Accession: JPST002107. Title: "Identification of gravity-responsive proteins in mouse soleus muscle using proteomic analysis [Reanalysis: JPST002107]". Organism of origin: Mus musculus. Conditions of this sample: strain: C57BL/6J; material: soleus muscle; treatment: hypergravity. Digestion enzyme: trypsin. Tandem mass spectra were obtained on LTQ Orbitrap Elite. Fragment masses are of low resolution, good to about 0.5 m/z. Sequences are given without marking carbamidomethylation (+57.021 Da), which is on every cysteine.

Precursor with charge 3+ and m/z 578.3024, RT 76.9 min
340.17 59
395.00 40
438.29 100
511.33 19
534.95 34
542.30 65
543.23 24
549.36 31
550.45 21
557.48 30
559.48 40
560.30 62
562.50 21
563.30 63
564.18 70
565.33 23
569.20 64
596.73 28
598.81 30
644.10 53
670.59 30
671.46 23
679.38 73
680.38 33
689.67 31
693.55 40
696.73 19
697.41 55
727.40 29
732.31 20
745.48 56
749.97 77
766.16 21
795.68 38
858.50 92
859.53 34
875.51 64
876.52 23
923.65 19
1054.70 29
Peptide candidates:
  (carb)-ARPEFTLPVHFYGR, likely
Observed mass: 1731.885 Da
Annotation:
a3 or y5^2 340.17
y7^2 438.29
y4 542.30
y4 13C 543.23
b10^2 596.73
y5 679.38
y5 13C 680.38
b6-H2O 727.40
y12^2 732.31
b6 745.48
b7 858.50
b7 13C 859.53
y7 875.51
y7 13C 876.52
b9 1054.70